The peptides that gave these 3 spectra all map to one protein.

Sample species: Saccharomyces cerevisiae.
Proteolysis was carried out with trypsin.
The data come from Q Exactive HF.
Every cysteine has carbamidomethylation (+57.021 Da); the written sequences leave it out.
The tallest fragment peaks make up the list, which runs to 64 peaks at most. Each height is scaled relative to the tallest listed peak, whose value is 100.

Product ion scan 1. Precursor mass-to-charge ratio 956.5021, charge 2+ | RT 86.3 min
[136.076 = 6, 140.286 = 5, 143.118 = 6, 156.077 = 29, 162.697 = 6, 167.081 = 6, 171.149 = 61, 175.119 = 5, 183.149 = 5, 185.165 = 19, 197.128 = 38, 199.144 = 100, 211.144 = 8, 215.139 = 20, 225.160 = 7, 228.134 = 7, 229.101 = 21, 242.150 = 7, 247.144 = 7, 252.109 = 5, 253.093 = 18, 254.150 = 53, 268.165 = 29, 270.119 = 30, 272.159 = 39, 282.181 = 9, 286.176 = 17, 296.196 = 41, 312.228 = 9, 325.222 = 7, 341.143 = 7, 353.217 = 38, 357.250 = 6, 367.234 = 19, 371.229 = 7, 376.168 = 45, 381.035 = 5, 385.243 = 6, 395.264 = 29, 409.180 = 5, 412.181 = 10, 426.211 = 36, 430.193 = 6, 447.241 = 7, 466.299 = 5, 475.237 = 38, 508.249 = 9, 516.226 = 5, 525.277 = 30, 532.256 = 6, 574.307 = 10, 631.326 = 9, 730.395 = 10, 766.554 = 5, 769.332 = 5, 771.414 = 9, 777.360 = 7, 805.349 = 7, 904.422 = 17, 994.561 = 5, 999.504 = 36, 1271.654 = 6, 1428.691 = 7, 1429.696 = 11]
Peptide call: VVITAPSSSAPMFVVGVNH
Posterior probability: 0.99
Runners-up: n/a
Labelled peaks: y1+ +H 156.077; y2+ +N 270.119; y4+ +GV 426.211; y5+ +V 525.277; y7+ +FV 771.414; y9+ +PM 999.504; y14+ 1428.691; b2+ +VV 199.144; b3+ +I 312.228; y2-H2O+ 252.109; y2-NH3+ 253.093; y4-NH3+ 409.180; y5-NH3+ 508.249; b4-H2O+ 395.264; b5-H2O+ 466.299; a2+ 171.149; internal ITA-H2O 268.165; internal ITA 286.176; internal PMF 376.168; internal VITA 385.243; internal PSSSA 430.193; internal PMFV 475.237; internal PMFVV 574.307; internal PMFVVG 631.326; y14+ 13C 1429.696

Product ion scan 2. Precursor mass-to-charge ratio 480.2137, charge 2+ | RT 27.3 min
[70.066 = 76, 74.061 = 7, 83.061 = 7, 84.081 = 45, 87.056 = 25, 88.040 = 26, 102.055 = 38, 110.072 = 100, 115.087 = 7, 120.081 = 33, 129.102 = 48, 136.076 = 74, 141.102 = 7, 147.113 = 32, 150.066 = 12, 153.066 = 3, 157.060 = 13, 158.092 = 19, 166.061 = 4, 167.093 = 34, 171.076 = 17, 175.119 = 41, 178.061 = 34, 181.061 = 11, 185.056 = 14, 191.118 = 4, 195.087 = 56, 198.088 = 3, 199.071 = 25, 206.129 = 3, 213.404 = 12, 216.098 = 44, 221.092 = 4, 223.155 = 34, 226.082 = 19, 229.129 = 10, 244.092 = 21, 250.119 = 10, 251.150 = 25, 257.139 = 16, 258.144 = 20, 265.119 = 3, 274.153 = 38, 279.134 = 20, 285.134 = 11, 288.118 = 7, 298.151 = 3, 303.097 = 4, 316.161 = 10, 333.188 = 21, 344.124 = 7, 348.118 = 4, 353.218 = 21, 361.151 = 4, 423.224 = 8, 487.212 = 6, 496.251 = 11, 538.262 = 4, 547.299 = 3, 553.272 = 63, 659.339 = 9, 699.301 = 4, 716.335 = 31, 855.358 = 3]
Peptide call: NEYGYSAR
Posterior probability: 0.99
Runners-up: n/a
Labelled peaks: y1+ +R 175.119; y3+ +SA 333.188; y4+ +Y 496.251; y5+ +G 553.272; y6+ +Y 716.335; b2+ +NE 244.092; y1-NH3+ 158.092; y2-NH3+ 229.129; y3-NH3+ 316.161; b2-H2O+ 226.082; a1+ 87.056; a2+ 216.098; Imm-E 102.055; Imm-Y 136.076

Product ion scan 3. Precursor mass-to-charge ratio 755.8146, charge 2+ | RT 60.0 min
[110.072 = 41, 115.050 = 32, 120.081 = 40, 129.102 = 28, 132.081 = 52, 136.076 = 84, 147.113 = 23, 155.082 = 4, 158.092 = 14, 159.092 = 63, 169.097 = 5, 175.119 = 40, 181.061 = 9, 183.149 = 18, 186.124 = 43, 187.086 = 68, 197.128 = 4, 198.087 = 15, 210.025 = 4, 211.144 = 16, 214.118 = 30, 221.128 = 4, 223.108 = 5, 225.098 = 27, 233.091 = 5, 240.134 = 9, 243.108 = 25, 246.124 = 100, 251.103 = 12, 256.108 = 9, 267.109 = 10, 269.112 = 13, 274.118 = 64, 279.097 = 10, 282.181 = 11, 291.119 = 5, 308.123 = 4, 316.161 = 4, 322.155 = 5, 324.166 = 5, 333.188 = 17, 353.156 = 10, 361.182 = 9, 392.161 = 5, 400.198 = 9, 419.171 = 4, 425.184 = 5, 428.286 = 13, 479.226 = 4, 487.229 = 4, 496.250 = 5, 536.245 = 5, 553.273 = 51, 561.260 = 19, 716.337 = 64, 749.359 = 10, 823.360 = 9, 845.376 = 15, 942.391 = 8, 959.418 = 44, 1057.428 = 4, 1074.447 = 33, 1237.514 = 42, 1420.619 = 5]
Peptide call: SWYDNEYGYSAR
Posterior probability: 0.99
Runners-up: n/a
Labelled peaks: y1+ +R 175.119; y3+ +SA 333.188; y4+ +Y 496.250; y5+ +G 553.273; y6+ +Y 716.337; y7+ +E 845.376; y8+ +N 959.418; y9+ +D 1074.447; y10+ +Y 1237.514; b2+ +SW 274.118; y1-NH3+ 158.092; y3-NH3+ 316.161; y4-NH3+ 479.226; y5-NH3+ 536.245; y8-NH3+ 942.391; y9-NH3+ 1057.428; b2-H2O+ 256.108; b3-H2O+ 419.171; a2+ 246.124; internal YS-CO 223.108; internal YS-H2O 233.091; internal YS 251.103; internal YD 279.097; internal GYS 308.123; Imm-Y 136.076; Imm-W 159.092

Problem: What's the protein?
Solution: Glyceraldehyde-3-phosphate dehydrogenase 1 (TDH1, P00360).

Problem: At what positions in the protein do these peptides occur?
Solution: VVITAPSSSAPMFVVGVNH (117-135), SWYDNEYGYSAR (310-321), NEYGYSAR (314-321).

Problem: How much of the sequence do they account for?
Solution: Of the 332 residues in the protein, the peptides cover 31, or 9%.